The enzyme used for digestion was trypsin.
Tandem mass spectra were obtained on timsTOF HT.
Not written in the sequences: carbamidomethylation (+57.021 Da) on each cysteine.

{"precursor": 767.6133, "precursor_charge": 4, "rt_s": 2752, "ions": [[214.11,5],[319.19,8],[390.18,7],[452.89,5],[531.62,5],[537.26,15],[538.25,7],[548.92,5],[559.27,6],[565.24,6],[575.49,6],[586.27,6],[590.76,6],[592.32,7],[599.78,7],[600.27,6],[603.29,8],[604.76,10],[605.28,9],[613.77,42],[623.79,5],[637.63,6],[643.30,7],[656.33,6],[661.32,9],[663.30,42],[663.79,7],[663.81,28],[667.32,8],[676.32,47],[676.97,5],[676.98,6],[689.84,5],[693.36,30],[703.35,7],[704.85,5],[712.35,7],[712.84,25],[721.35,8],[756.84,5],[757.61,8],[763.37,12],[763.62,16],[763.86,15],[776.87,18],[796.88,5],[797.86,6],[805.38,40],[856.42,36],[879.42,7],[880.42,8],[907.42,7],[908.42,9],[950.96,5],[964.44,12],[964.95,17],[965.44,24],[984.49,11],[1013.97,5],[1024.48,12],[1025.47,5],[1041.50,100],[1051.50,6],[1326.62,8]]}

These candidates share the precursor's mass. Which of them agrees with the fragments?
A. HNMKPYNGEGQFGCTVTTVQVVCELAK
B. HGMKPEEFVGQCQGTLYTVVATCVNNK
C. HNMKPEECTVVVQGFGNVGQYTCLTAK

C fits best.

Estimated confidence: almost certain
Assignments: y3 = 319.19, internal QGFG = 390.18, b14 3+ = 537.26, b15 3+ = 586.27, y5 = 592.32, b10-H2O 2+ = 604.76, b16 3+ = 605.28, b10 2+ = 613.77, b17 3+ = 643.30, y12 2+ = 656.33, b11 2+ = 663.30, b18 3+ = 676.32, y6 = 693.36, b12 2+ = 712.84, y13-NH3 2+ = 721.35, precursor-NH3 4+ = 763.37, precursor-NH3 4+ 13C = 763.62, b13 2+ = 776.87, b14-NH3 2+ = 796.88, b14 2+ = 805.38, y7 = 856.42, b16 2+ = 907.42, b17 2+ = 964.44, b17 2+ 13C = 964.95, b17 2+ 13C2 = 965.44, y8 = 984.49, b18 2+ = 1013.97, y9-NH3 = 1024.48, y9 = 1041.50